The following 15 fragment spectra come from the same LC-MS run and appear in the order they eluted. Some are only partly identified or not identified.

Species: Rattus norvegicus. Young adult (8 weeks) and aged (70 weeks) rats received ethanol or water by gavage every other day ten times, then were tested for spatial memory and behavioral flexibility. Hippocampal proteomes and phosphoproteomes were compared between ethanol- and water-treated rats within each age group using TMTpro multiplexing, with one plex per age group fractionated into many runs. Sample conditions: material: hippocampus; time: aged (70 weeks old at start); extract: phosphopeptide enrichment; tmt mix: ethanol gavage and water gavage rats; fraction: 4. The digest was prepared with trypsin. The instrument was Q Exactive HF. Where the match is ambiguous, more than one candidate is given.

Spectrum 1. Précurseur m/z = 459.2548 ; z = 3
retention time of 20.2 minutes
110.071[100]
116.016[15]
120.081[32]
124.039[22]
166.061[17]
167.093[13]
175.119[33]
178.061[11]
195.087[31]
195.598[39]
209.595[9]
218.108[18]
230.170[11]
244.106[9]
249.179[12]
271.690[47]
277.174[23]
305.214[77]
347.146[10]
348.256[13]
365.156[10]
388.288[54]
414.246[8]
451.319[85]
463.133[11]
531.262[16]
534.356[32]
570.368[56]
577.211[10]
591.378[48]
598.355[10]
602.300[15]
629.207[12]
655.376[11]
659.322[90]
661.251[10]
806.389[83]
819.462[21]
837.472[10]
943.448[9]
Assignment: K[+304.2071]HFGAGGNQR
ID confidence: 90%
Chemical formula: C53[13C]7H95N19[15N]2O16
Protein match: Vacuolar protein sorting-associated protein 35 (Vps35, A0A8I6AI89)
Organism: Rattus norvegicus
Peaks accounted for:
110.071[100] <Imm-H>
116.016[15] <none>
120.081[32] <Imm-F>
124.039[22] <none>
166.061[17] <none>
167.093[13] <none>
175.119[33] <y1>
178.061[11] <none>
195.087[31] <none>
195.598[39] <none>
209.595[9] <none>
218.108[18] <none>
230.170[11] <none>
244.106[9] <none>
249.179[12] <none>
271.690[47] <none>
277.174[23] <b2-NH3++>
305.214[77] <tag ion>
347.146[10] <none>
348.256[13] <none>
365.156[10] <none>
388.288[54] <none>
414.246[8] <b5-H2O++>
451.319[85] <none>
463.133[11] <none>
531.262[16] <y5>
534.356[32] <none>
570.368[56] <b2>
577.211[10] <none>
591.378[48] <none>
598.355[10] <none>
602.300[15] <y6>
629.207[12] <none>
655.376[11] <none>
659.322[90] <y7>
661.251[10] <none>
806.389[83] <y8>
819.462[21] <none>
837.472[10] <none>
943.448[9] <y9>

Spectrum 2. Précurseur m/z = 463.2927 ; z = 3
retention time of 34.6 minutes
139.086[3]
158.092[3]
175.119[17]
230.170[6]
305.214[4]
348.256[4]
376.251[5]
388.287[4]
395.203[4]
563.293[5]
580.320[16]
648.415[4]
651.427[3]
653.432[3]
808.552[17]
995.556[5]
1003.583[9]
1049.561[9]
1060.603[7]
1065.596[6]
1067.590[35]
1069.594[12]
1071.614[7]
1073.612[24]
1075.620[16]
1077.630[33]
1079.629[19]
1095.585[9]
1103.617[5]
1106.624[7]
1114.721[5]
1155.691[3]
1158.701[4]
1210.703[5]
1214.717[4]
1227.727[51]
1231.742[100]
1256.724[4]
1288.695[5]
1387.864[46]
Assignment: [+304.2071]-AK[+304.2071]PAS[-18.0106]PAR
ID confidence: 40%
Lower-ranked matches: something unlisted - 60%
Peaks accounted for:
139.086[3] <none>
158.092[3] <y1-NH3>
175.119[17] <y1>
230.170[6] <none>
305.214[4] <tag ion>
348.256[4] <a1>
376.251[5] <b1>
388.287[4] <none>
395.203[4] <y4-NH3>
563.293[5] <y6-NH3>
580.320[16] <y6>
648.415[4] <none>
651.427[3] <none>
653.432[3] <none>
808.552[17] <b2>
995.556[5] <none>
1003.583[9] <none>
1049.561[9] <none>
1060.603[7] <none>
1065.596[6] <none>
1067.590[35] <none>
1069.594[12] <none>
1071.614[7] <none>
1073.612[24] <none>
1075.620[16] <none>
1077.630[33] <none>
1079.629[19] <none>
1095.585[9] <none>
1103.617[5] <none>
1106.624[7] <none>
1114.721[5] <none>
1155.691[3] <none>
1158.701[4] <none>
1210.703[5] <none>
1214.717[4] <none>
1227.727[51] <none>
1231.742[100] <none>
1256.724[4] <none>
1288.695[5] <none>
1387.864[46] <precursor>

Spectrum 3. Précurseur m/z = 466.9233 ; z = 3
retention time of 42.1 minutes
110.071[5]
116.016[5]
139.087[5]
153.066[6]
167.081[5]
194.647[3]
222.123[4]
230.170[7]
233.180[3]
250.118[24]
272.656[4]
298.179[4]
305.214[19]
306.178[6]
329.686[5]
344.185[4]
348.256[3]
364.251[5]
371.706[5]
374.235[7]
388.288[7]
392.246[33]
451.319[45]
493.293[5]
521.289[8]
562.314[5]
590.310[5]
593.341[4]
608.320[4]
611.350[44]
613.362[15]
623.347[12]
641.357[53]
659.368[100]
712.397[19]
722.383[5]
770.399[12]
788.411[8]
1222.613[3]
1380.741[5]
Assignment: [+304.2071]-SES[-18.0106]PTC[+57.0215]K[+304.2071]
ID confidence: 60%
Lower-ranked matches: something unlisted - 40%
Peaks accounted for:
110.071[5] <none>
116.016[5] <none>
139.087[5] <none>
153.066[6] <none>
167.081[5] <none>
194.647[3] <none>
222.123[4] <none>
230.170[7] <none>
233.180[3] <none>
250.118[24] <none>
272.656[4] <none>
298.179[4] <none>
305.214[19] <tag ion>
306.178[6] <y2++>
329.686[5] <none>
344.185[4] <none>
348.256[3] <none>
364.251[5] <a1>
371.706[5] <none>
374.235[7] <none>
388.288[7] <none>
392.246[33] <b1>
451.319[45] <y1>
493.293[5] <a2>
521.289[8] <b2>
562.314[5] <a3>
590.310[5] <b3>
593.341[4] <y2-H2O>
608.320[4] <none>
611.350[44] <y2>
613.362[15] <none>
623.347[12] <none>
641.357[53] <none>
659.368[100] <none>
712.397[19] <y3>
722.383[5] <none>
770.399[12] <b5-H2O>
788.411[8] <b5>
1222.613[3] <none>
1380.741[5] <none>

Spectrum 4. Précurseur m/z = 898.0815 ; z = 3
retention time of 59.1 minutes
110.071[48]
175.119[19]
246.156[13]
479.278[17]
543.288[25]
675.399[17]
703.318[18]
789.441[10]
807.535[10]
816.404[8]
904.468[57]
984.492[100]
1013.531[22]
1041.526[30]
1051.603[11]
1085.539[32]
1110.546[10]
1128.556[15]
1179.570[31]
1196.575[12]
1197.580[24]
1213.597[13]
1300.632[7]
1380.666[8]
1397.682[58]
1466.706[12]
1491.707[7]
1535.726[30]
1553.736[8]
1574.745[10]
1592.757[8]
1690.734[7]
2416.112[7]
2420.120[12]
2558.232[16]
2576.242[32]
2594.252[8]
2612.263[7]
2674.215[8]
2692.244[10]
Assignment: [+304.2071]-SSPVNN[+0.9840]HS[+79.9663]SPSQTPALC[+57.0215]PAEAR
ID confidence: 90%
Chemical formula: C102[13C]7H176N31[15N]2O42PS
Protein match: Centrosomal protein 170 (Cep170, A0A0G2K315)
Organism: Rattus norvegicus
Peaks accounted for:
110.071[48] <Imm-H>
175.119[19] <y1>
246.156[13] <y2>
479.278[17] <b2>
543.288[25] <y5>
675.399[17] <b4>
703.318[18] <y6>
789.441[10] <b5>
807.535[10] <none>
816.404[8] <y7>
904.468[57] <b6>
984.492[100] <y9>
1013.531[22] <a7>
1041.526[30] <b7>
1051.603[11] <none>
1085.539[32] <y10>
1110.546[10] <b8-H3PO4>
1128.556[15] <none>
1179.570[31] <none>
1196.575[12] <y11-NH3>
1197.580[24] <b9-H3PO4>
1213.597[13] <y11>
1300.632[7] <y12>
1380.666[8] <y13-NH3>
1397.682[58] <y13>
1466.706[12] <y14-H2O>
1491.707[7] <none>
1535.726[30] <none>
1553.736[8] <y15-H3PO4>
1574.745[10] <none>
1592.757[8] <none>
1690.734[7] <b13-H2O>
2416.112[7] <none>
2420.120[12] <none>
2558.232[16] <none>
2576.242[32] <none>
2594.252[8] <none>
2612.263[7] <none>
2674.215[8] <none>
2692.244[10] <precursor>

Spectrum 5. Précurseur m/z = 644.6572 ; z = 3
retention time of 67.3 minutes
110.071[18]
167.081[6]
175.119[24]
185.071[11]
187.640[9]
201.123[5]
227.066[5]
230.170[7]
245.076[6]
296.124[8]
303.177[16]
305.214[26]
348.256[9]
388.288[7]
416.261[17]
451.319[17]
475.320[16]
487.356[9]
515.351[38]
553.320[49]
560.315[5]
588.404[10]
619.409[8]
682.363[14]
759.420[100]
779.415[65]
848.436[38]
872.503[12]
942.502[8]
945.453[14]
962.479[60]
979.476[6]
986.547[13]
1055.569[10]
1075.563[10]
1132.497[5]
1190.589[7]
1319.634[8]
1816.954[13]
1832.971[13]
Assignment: [+304.2071]-PIEDINS[+79.9663]PEHIQR
ID confidence: 99%
Chemical formula: C74[13C]7H132N21[15N]2O29P
Protein match: Gamma-aminobutyric acid type B receptor subunit 2 (Gabbr2, O88871)
Organism: Rattus norvegicus
Termini: one end was not made by the enzyme
Peaks accounted for:
110.071[18] <Imm-H>
167.081[6] <none>
175.119[24] <y1>
185.071[11] <none>
187.640[9] <none>
201.123[5] <none>
227.066[5] <internal-ED-H2O>
230.170[7] <none>
245.076[6] <internal-ED>
296.124[8] <none>
303.177[16] <y2>
305.214[26] <tag ion>
348.256[9] <none>
388.288[7] <none>
416.261[17] <y3>
451.319[17] <none>
475.320[16] <none>
487.356[9] <a2>
515.351[38] <b2>
553.320[49] <y4>
560.315[5] <none>
588.404[10] <none>
619.409[8] <none>
682.363[14] <y5>
759.420[100] <b4>
779.415[65] <y6>
848.436[38] <y7-H3PO4>
872.503[12] <b5>
942.502[8] <none>
945.453[14] <none>
962.479[60] <y8-H3PO4>
979.476[6] <none>
986.547[13] <b6>
1055.569[10] <b7-H3PO4>
1075.563[10] <y9-H3PO4>
1132.497[5] <none>
1190.589[7] <y10-H3PO4>
1319.634[8] <y11-H3PO4>
1816.954[13] <none>
1832.971[13] <none>

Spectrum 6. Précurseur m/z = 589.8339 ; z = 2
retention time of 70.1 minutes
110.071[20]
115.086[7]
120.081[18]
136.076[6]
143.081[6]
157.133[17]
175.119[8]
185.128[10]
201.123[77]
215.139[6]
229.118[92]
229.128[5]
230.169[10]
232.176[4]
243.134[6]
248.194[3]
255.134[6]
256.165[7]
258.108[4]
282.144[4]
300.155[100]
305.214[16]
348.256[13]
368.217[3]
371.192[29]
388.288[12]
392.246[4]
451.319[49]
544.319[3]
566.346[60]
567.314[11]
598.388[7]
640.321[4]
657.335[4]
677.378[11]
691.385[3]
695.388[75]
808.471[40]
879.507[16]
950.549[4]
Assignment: DLAALEDK[+304.2071]
ID confidence: 99%
Chemical formula: C45[13C]7H88N10[15N]2O18
Peaks accounted for:
110.071[20] <none>
115.086[7] <internal-AA-CO>
120.081[18] <none>
136.076[6] <none>
143.081[6] <internal-AA>
157.133[17] <internal-LA-CO>
175.119[8] <none>
185.128[10] <internal-LA>
201.123[77] <a2>
215.139[6] <internal-LE-CO>
229.118[92] <b2>
229.128[5] <none>
230.169[10] <none>
232.176[4] <none>
243.134[6] <internal-LE>
248.194[3] <none>
255.134[6] <none>
256.165[7] <internal-LAA>
258.108[4] <none>
282.144[4] <b3-H2O>
300.155[100] <b3>
305.214[16] <tag ion>
348.256[13] <none>
368.217[3] <none>
371.192[29] <b4>
388.288[12] <none>
392.246[4] <none>
451.319[49] <y1>
544.319[3] <none>
566.346[60] <y2>
567.314[11] <none>
598.388[7] <none>
640.321[4] <none>
657.335[4] <none>
677.378[11] <y3-H2O>
691.385[3] <none>
695.388[75] <y3>
808.471[40] <y4>
879.507[16] <y5>
950.549[4] <y6>

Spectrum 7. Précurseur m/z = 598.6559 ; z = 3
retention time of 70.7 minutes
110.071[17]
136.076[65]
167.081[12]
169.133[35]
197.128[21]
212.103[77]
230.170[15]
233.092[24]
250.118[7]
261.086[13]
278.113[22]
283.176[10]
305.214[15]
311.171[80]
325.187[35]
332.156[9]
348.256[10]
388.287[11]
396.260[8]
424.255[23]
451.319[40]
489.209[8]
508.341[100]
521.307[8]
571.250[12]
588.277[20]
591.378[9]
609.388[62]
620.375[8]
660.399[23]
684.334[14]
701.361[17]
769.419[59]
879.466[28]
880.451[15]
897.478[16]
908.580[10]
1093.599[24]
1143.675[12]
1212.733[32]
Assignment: YNPNVLPVQC[+57.0215]TGK[+304.2071]
ID confidence: 99%
Chemical formula: C73[13C]7H129N19[15N]2O23S
Protein match: Sodium/potassium-transporting ATPase subunit beta-1 (Atp1b1, P07340)
Organism: Rattus norvegicus
Peaks accounted for:
110.071[17] <none>
136.076[65] <Imm-Y>
167.081[12] <none>
169.133[35] <internal-PV-CO>
197.128[21] <internal-PV>
212.103[77] <internal-NP>
230.170[15] <none>
233.092[24] <none>
250.118[7] <a2>
261.086[13] <b2-NH3>
278.113[22] <b2>
283.176[10] <none>
305.214[15] <tag ion>
311.171[80] <internal-PNV>
325.187[35] <internal-PVQ>
332.156[9] <none>
348.256[10] <none>
388.287[11] <none>
396.260[8] <none>
424.255[23] <internal-PNVL>
451.319[40] <y1>
489.209[8] <b4>
508.341[100] <y2>
521.307[8] <internal-PNVLP>
571.250[12] <b5-NH3>
588.277[20] <b5>
591.378[9] <y3-H2O>
609.388[62] <y3>
620.375[8] <internal-PNVLPV>
660.399[23] <none>
684.334[14] <b6-NH3>
701.361[17] <b6>
769.419[59] <y4>
879.466[28] <b8-H2O>
880.451[15] <b8-NH3>
897.478[16] <b8>
908.580[10] <none>
1093.599[24] <y7>
1143.675[12] <none>
1212.733[32] <none>

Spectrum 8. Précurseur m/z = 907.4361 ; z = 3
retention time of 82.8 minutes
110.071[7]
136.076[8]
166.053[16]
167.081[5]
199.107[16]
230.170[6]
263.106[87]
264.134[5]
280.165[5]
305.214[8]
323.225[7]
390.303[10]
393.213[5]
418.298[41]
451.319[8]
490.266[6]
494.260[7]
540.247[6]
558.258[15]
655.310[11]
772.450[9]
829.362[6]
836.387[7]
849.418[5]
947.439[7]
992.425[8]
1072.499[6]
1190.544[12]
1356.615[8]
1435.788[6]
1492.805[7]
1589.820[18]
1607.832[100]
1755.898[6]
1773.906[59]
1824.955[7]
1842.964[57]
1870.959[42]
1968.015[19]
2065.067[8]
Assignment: [+304.2071]-IPQEPRPSPEGDPS[+79.9663]PPPPPTPM[+15.9949]
ID confidence: 98%
Chemical formula: C111[13C]7H184N27[15N]2O40PS
Protein match: MAP7 domain-containing protein 1 (Map7d1, A0A8I5ZM56)
Organism: Rattus norvegicus
Termini: one end was not made by the enzyme
Peaks accounted for:
110.071[7] <none>
136.076[8] <none>
166.053[16] <y1>
167.081[5] <none>
199.107[16] <y2-CH4SO>
230.170[6] <none>
263.106[87] <y2>
264.134[5] <none>
280.165[5] <none>
305.214[8] <tag ion>
323.225[7] <none>
390.303[10] <a1>
393.213[5] <internal-PPPT>
418.298[41] <b1>
451.319[8] <none>
490.266[6] <internal-PPPPT>
494.260[7] <y5-CH4SO>
540.247[6] <y5-H2O>
558.258[15] <y5>
655.310[11] <y6>
772.450[9] <b4>
829.362[6] <none>
836.387[7] <none>
849.418[5] <y8>
947.439[7] <none>
992.425[8] <none>
1072.499[6] <none>
1190.544[12] <none>
1356.615[8] <none>
1435.788[6] <b10>
1492.805[7] <b11>
1589.820[18] <b12-H2O>
1607.832[100] <b12>
1755.898[6] <none>
1773.906[59] <b14-H3PO4>
1824.955[7] <none>
1842.964[57] <none>
1870.959[42] <b15-H3PO4>
1968.015[19] <b16-H3PO4>
2065.067[8] <b17-H3PO4>

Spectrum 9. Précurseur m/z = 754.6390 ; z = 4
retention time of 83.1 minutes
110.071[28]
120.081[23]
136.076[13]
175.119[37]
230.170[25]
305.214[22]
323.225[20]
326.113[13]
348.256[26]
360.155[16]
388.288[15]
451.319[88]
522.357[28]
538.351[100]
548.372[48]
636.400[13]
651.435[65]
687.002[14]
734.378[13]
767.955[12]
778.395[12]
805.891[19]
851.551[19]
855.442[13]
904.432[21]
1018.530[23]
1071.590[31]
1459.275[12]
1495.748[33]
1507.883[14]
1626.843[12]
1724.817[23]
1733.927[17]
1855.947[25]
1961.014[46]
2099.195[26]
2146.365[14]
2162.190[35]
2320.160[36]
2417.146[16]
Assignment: [+304.2071]-HRHPS[+79.9663]LAS[+79.9663]SGVN[+0.9840]GGTQLSILSK[+304.2071]
ID confidence: 90%
Chemical formula: C111[13C]14H211N33[15N]4O44P2
Protein match: Pituitary adenylate cyclase-activating polypeptide type I receptor (Adcyap1r1, P32215)
Organism: Rattus norvegicus
Peaks accounted for:
110.071[28] <Imm-H>
120.081[23] <none>
136.076[13] <none>
175.119[37] <none>
230.170[25] <none>
305.214[22] <tag ion>
323.225[20] <none>
326.113[13] <none>
348.256[26] <none>
360.155[16] <none>
388.288[15] <none>
451.319[88] <y1>
522.357[28] <none>
538.351[100] <y2>
548.372[48] <none>
636.400[13] <none>
651.435[65] <y3>
687.002[14] <none>
734.378[13] <none>
767.955[12] <none>
778.395[12] <none>
805.891[19] <b12-H3PO4++>
851.551[19] <y5>
855.442[13] <none>
904.432[21] <none>
1018.530[23] <none>
1071.590[31] <none>
1459.275[12] <none>
1495.748[33] <b11-H3PO4>
1507.883[14] <none>
1626.843[12] <none>
1724.817[23] <b14-H3PO4>
1733.927[17] <none>
1855.947[25] <none>
1961.014[46] <none>
2099.195[26] <none>
2146.365[14] <none>
2162.190[35] <none>
2320.160[36] <y20-H3PO4>
2417.146[16] <none>

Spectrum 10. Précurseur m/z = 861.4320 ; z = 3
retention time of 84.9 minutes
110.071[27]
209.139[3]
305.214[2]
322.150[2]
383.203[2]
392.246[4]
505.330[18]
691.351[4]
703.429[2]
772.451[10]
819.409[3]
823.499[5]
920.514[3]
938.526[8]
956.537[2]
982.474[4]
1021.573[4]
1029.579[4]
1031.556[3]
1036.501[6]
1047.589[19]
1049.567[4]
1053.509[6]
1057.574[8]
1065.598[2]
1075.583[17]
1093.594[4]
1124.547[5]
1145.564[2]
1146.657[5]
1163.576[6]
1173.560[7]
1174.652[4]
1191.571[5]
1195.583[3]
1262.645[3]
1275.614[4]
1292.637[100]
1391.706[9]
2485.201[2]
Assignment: [+304.2071]-SIPTS[+79.9663]PSHVPAAAYQGFSPQR
ID confidence: 98%
Chemical formula: C106[13C]7H174N29[15N]2O36P
Termini: one end was not made by the enzyme
Peaks accounted for:
110.071[27] <Imm-H>
209.139[3] <none>
305.214[2] <tag ion>
322.150[2] <internal-PSH>
383.203[2] <y3-NH3>
392.246[4] <b1>
505.330[18] <b2>
691.351[4] <y6>
703.429[2] <b4>
772.451[10] <b5-H3PO4>
819.409[3] <y7>
823.499[5] <none>
920.514[3] <none>
938.526[8] <none>
956.537[2] <b7-H3PO4>
982.474[4] <y8>
1021.573[4] <none>
1029.579[4] <none>
1031.556[3] <none>
1036.501[6] <b7-H2O>
1047.589[19] <none>
1049.567[4] <none>
1053.509[6] <y9>
1057.574[8] <none>
1065.598[2] <none>
1075.583[17] <none>
1093.594[4] <b8-H3PO4>
1124.547[5] <y10>
1145.564[2] <none>
1146.657[5] <none>
1163.576[6] <a8>
1173.560[7] <b8-H2O>
1174.652[4] <none>
1191.571[5] <b8>
1195.583[3] <y11>
1262.645[3] <none>
1275.614[4] <y12-NH3>
1292.637[100] <y12>
1391.706[9] <y13>
2485.201[2] <none>

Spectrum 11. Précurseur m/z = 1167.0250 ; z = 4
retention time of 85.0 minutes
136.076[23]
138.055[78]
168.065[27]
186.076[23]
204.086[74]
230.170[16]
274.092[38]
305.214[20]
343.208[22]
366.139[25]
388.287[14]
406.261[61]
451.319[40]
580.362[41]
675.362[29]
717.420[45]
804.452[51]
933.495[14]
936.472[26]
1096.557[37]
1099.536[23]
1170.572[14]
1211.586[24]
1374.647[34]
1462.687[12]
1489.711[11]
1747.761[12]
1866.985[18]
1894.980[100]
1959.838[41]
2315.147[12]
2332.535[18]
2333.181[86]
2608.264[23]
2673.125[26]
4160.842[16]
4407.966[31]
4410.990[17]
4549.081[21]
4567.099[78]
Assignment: [+304.2071]-TPGDFNYAYQ[+0.9840]K[+304.2071]PESTTES[+79.9663]PDEEDYDYESHEK[+304.2071]
ID confidence: 90%
Chemical formula: C183[13C]21H294N39[15N]6O77P
Protein match: Microtubule-associated protein 1B (Map1b, P15205)
Organism: Rattus norvegicus
Peaks accounted for:
136.076[23] <Imm-Y>
138.055[78] <none>
168.065[27] <none>
186.076[23] <none>
204.086[74] <none>
230.170[16] <none>
274.092[38] <none>
305.214[20] <tag ion>
343.208[22] <none>
366.139[25] <none>
388.287[14] <none>
406.261[61] <b1>
451.319[40] <y1>
580.362[41] <y2>
675.362[29] <b4>
717.420[45] <y3>
804.452[51] <y4>
933.495[14] <y5>
936.472[26] <b6>
1096.557[37] <y6>
1099.536[23] <b7>
1170.572[14] <b8>
1211.586[24] <y7>
1374.647[34] <y8>
1462.687[12] <b10>
1489.711[11] <none>
1747.761[12] <y11>
1866.985[18] <a11>
1894.980[100] <b11>
1959.838[41] <y13>
2315.147[12] <none>
2332.535[18] <none>
2333.181[86] <none>
2608.264[23] <b18-H3PO4>
2673.125[26] <y20-H3PO4>
4160.842[16] <none>
4407.966[31] <none>
4410.990[17] <none>
4549.081[21] <none>
4567.099[78] <none>

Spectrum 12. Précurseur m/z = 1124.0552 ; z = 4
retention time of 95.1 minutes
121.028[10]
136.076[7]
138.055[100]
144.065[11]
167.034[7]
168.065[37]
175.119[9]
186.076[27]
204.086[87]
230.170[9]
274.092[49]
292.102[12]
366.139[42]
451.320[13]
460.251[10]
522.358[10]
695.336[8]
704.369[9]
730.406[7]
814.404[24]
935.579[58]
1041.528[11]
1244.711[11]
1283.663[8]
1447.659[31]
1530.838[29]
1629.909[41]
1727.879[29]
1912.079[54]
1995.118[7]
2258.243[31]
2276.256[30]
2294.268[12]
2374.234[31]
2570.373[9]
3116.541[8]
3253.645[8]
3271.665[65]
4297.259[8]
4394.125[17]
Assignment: [+304.2071]-EK[+304.2071]S[+79.9663]PPDQSAVPNT[+79.9663]PPST[+79.9663]PVK[+304.2071]LEGGLPQEPTSR
ID confidence: 75%
Lower-ranked matches: [+304.2071]-EK[+304.2071]S[+79.9663]PPDQSAVPNT[+79.9663]PPS[+79.9663]TPVK[+304.2071]LEGGLPQEPTSR - 10%; [+304.2071]-EK[+304.2071]SPPDQS[+79.9663]AVPNT[+79.9663]PPST[+79.9663]PVK[+304.2071]LEGGLPQEPTSR - 5%; something unlisted - 10%
Protein match: Alpha-adducin (Add1, Q63028)
Organism: Rattus norvegicus
Peaks accounted for under the best match:
121.028[10] <none>
136.076[7] <none>
138.055[100] <none>
144.065[11] <none>
167.034[7] <none>
168.065[37] <none>
175.119[9] <y1>
186.076[27] <none>
204.086[87] <none>
230.170[9] <none>
274.092[49] <none>
292.102[12] <none>
366.139[42] <none>
451.320[13] <none>
460.251[10] <y4>
522.358[10] <none>
695.336[8] <none>
704.369[9] <none>
730.406[7] <b8-H3PO4++>
814.404[24] <y7>
935.579[58] <b3-H3PO4>
1041.528[11] <y10>
1244.711[11] <b6-H3PO4>
1283.663[8] <y12>
1447.659[31] <none>
1530.838[29] <b9-H3PO4>
1629.909[41] <b10-H3PO4>
1727.879[29] <b10>
1912.079[54] <y15>
1995.118[7] <y16-H3PO4>
2258.243[31] <none>
2276.256[30] <y19-H3PO4>
2294.268[12] <none>
2374.234[31] <y19>
2570.373[9] <none>
3116.541[8] <none>
3253.645[8] <none>
3271.665[65] <none>
4297.259[8] <none>
4394.125[17] <none>

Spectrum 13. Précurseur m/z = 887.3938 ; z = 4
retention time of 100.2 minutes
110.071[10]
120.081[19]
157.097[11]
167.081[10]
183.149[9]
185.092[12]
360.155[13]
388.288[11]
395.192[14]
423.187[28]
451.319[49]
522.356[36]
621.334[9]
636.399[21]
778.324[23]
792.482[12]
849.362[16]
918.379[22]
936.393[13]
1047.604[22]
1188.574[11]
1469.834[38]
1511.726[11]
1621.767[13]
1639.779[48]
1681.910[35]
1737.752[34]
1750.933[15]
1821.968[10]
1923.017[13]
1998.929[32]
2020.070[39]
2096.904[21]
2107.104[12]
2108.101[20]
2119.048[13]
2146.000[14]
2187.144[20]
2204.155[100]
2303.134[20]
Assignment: [+304.2071]-MGQAGS[+79.9663]T[+79.9663]ISN[+0.9840]SHAQPFDFPDDNQNAK[+304.2071]
ID confidence: 45%
Lower-ranked matches: [+304.2071]-MGQAGS[+79.9663]T[+79.9663]ISNSHAQ[+0.9840]PFDFPDDNQNAK[+304.2071] - 15%; something unlisted - 40%
Peaks accounted for under the best match:
110.071[10] <Imm-H>
120.081[19] <Imm-F>
157.097[11] <none>
167.081[10] <none>
183.149[9] <none>
185.092[12] <none>
360.155[13] <internal-PFD>
388.288[11] <none>
395.192[14] <none>
423.187[28] <none>
451.319[49] <y1>
522.356[36] <y2>
621.334[9] <b3>
636.399[21] <y3>
778.324[23] <none>
792.482[12] <none>
849.362[16] <none>
918.379[22] <none>
936.393[13] <none>
1047.604[22] <none>
1188.574[11] <y8-NH3>
1469.834[38] <none>
1511.726[11] <none>
1621.767[13] <none>
1639.779[48] <none>
1681.910[35] <none>
1737.752[34] <b14-H3PO4>
1750.933[15] <none>
1821.968[10] <none>
1923.017[13] <none>
1998.929[32] <none>
2020.070[39] <none>
2096.904[21] <b17-H3PO4>
2107.104[12] <none>
2108.101[20] <none>
2119.048[13] <none>
2146.000[14] <none>
2187.144[20] <none>
2204.155[100] <none>
2303.134[20] <none>

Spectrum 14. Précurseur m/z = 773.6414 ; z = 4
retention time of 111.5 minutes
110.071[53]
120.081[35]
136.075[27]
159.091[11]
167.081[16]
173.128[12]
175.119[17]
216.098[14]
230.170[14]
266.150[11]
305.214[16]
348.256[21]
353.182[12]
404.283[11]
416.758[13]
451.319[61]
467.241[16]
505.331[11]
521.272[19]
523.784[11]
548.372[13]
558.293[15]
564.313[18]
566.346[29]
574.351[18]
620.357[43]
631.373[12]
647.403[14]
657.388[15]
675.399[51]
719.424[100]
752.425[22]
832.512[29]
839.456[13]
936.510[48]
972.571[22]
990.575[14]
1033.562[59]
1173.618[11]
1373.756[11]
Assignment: [+304.2071]-VSEVIGTVSNTVSQN[+0.9840]AS[+79.9663]PPSWDK[+304.2071]
ID confidence: 65%
Lower-ranked matches: [+304.2071]-VSEVIGTVSNTVSQ[+0.9840]NAS[+79.9663]PPSWDK[+304.2071] - 10%; [+304.2071]-VSEVIGTVSN[+0.9840]TVSQNAS[+79.9663]PPSWDK[+304.2071] - 10%; something unlisted - 15%
Protein match: Rho GTPase activating protein 32 (Arhgap32, A0ABK0LN08)
Organism: Rattus norvegicus
Peaks accounted for under the best match:
110.071[53] <none>
120.081[35] <none>
136.075[27] <none>
159.091[11] <Imm-W>
167.081[16] <none>
173.128[12] <none>
175.119[17] <none>
216.098[14] <internal-NT>
230.170[14] <none>
266.150[11] <none>
305.214[16] <tag ion>
348.256[21] <none>
353.182[12] <none>
404.283[11] <b1>
416.758[13] <none>
451.319[61] <y1>
467.241[16] <none>
505.331[11] <none>
521.272[19] <none>
523.784[11] <none>
548.372[13] <none>
558.293[15] <none>
564.313[18] <none>
566.346[29] <y2>
574.351[18] <none>
620.357[43] <b3>
631.373[12] <none>
647.403[14] <none>
657.388[15] <none>
675.399[51] <none>
719.424[100] <b4>
752.425[22] <y3>
832.512[29] <b5>
839.456[13] <y4>
936.510[48] <y5>
972.571[22] <b7-H2O>
990.575[14] <b7>
1033.562[59] <y6>
1173.618[11] <y8-H3PO4>
1373.756[11] <b11-H2O>

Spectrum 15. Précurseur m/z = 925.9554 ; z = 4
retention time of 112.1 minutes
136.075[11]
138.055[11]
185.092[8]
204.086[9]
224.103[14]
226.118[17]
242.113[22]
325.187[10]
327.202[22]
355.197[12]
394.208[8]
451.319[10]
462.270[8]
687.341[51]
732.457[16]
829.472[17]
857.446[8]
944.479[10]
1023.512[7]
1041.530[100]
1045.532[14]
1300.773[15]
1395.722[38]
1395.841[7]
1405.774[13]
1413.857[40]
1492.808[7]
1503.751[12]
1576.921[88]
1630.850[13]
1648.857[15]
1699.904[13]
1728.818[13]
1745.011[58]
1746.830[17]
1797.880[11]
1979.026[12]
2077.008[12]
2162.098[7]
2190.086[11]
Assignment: [+304.2071]-LNN[+0.9840]LS[+79.9663]PAS[+79.9663]HLASSSPPPGLPSGLPSGLPSGSPSR
ID confidence: 30%
Lower-ranked matches: [+304.2071]-LN[+0.9840]NLS[+79.9663]PAS[+79.9663]HLASSSPPPGLPSGLPSGLPSGSPSR - 30%; something unlisted - 40%
Peaks accounted for under the best match:
136.075[11] <none>
138.055[11] <none>
185.092[8] <none>
204.086[9] <none>
224.103[14] <internal-PSG-H2O>
226.118[17] <none>
242.113[22] <internal-PSG>
325.187[10] <none>
327.202[22] <none>
355.197[12] <internal-GLPS>
394.208[8] <none>
451.319[10] <none>
462.270[8] <internal-PPPGL>
687.341[51] <y7>
732.457[16] <none>
829.472[17] <b5-H3PO4>
857.446[8] <y9>
944.479[10] <y10>
1023.512[7] <y11-H2O>
1041.530[100] <y11>
1045.532[14] <none>
1300.773[15] <none>
1395.722[38] <y15>
1395.841[7] <none>
1405.774[13] <none>
1413.857[40] <none>
1492.808[7] <none>
1503.751[12] <none>
1576.921[88] <none>
1630.850[13] <none>
1648.857[15] <none>
1699.904[13] <none>
1728.818[13] <none>
1745.011[58] <none>
1746.830[17] <b14-H3PO4>
1797.880[11] <none>
1979.026[12] <none>
2077.008[12] <none>
2162.098[7] <none>
2190.086[11] <none>